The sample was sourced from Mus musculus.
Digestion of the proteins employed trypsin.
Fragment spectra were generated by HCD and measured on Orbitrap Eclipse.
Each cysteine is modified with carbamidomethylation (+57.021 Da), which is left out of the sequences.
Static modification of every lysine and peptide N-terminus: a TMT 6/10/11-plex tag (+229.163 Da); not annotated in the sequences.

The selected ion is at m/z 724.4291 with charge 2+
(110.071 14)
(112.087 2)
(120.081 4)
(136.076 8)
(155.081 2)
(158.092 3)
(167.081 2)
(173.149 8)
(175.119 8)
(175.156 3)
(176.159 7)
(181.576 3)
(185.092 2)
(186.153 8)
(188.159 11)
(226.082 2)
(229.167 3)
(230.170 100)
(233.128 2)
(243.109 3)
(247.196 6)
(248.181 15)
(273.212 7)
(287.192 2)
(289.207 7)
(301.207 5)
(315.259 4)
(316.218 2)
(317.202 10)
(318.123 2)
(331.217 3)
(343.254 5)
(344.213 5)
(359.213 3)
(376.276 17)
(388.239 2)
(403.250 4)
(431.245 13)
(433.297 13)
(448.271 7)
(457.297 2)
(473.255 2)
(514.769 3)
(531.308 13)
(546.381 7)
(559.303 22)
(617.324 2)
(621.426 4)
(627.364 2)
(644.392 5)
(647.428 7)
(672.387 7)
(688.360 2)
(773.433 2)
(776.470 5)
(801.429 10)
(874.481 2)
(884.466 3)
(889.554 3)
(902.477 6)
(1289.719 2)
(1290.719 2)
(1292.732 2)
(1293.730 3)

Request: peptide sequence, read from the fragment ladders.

The precursor m/z of 724.4291 at charge 2+ translates to a neutral mass of 1446.844 Da.

The y series is read from the C-terminus and starts from water plus a proton (19.018):
y1 376.276: +357.258 = K(+229.16)
y2 433.297: +57.021 = G
y3 546.381: +113.084 = L/I
y4 647.428: +101.047 = T
y5 776.470: +129.042 = E
y6 889.554: +113.084 = L/I
The whole peptide (MH+) lies 558.30 above the last y ion, matching an unread stretch

b ions in order from the N-terminus, measured from a proton (1.007):
b1 317.202: +316.195 = S with the terminal +229.16
b2 431.245: +114.043 = N
b3 559.303: +128.058 = Q
b4 672.387: +113.084 = L/I
b5 801.429: +129.042 = E
b6 902.477: +101.048 = T
Remaining mass between the last b ion and MH+ - H2O: 527.36 = an unread stretch

Matched peptide: SNQIETLGK. Calculated mass: 1446.845 Da. The masses do not tell L from I, so that choice is not read from the ladders.

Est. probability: 99%
Ions assigned: 230.170 tag ion; 559.303 b3; 376.276 y1; 531.308 a3; 431.245 b2; 433.297 y2; 801.429 b5; 317.202 b1; 672.387 b4; 289.207 a1; 647.428 y4; 546.381 y3; 902.477 b6; 776.470 y5; 644.392 a4; 403.250 a2; 889.554 y6; 884.466 b6-H2O; 874.481 a6; 773.433 a5